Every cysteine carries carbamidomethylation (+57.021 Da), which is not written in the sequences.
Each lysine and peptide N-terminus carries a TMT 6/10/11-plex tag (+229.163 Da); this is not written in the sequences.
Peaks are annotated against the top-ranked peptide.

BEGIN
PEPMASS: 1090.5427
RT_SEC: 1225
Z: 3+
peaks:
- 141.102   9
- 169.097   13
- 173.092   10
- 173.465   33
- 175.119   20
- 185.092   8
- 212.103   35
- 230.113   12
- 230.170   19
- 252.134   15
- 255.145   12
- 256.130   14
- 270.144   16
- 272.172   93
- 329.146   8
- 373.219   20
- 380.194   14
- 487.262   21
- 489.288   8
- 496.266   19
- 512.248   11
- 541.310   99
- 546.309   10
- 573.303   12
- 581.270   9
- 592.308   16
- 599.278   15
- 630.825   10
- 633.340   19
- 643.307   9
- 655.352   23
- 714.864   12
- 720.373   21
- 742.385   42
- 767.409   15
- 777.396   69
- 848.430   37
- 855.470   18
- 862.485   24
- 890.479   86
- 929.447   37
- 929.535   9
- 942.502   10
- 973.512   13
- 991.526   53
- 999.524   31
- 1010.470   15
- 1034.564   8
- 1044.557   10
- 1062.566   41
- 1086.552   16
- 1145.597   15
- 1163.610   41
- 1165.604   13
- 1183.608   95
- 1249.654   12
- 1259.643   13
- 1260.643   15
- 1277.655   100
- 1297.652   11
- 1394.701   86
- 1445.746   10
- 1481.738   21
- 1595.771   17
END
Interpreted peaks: 175.12 [y1+], 272.17 [y2+], 373.22 [y3+], 541.31 [y5+], 655.35 [y6+], 742.39 [y7+], 855.47 [y8+], 942.50 [y9+], 999.52 [y10+], 1086.55 [y11+], 1183.61 [y12+], 592.31 [y12++], 1297.65 [y13+], 1394.70 [y14+], 1481.74 [y15+], 1595.77 [y16+], 489.29 [b3+], 546.31 [b4+], 633.34 [b5+], 720.37 [b6+], 777.40 [b7+], 890.48 [b8+], 991.53 [b9+], 1062.57 [b10+], 1163.61 [b11+], 1277.66 [b12+], 1445.75 [b14+], 255.15 [y2-NH3+], 1165.60 [y12-H2O+], 973.51 [b9-H2O+], 1044.56 [b10-H2O+], 1145.60 [b11-H2O+], 1259.64 [b12-H2O+], 862.49 [a8+], 1034.56 [a10+], 1249.65 [a12+], 141.10 [int. PA-CO], 169.10 [int. PA], 173.09 [int. TA], 185.09 [int. SP], 212.10 [int. NP], 230.11 [int. TQ], 252.13 [int. PAT-H2O], 270.14 [int. PAT], 329.15 [int. PSGS], 512.25 [int. PATQN], 599.28 [int. PATQNS], 230.17 [whole tag], 1260.64 [b12-H2O+ M+1]
ID: ASTGSSGITATNPATQNSPNPSGSLSNPATPR
Chance of being right: 99%
Mods: only the fixed ones
Mass error: -1.8 ppm
Intensity explained: 84%
Bonds covered: 26 of 31
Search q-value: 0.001
Taxon: Chaetomium thermophilum
Measured neutral mass: 3268.606 Da
Stretches of unproven order: A1-T3, P13-A14, T15-Q16, P28-A29

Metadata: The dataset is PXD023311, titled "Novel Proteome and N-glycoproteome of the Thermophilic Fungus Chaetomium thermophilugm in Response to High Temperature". The sample was prepared from Thermochaetoides thermophila. Conditions of this sample: strain: CGMCC 3.17990; material: mycelium; medium: CCM medium; time: 3 days growth; temperature: 30, 50 and 55 °C mixed in one TMT set; fraction: 3. Digested with trypsin. For these measurements the instrument was Q Exactive Plus and fragmentation was done by HCD.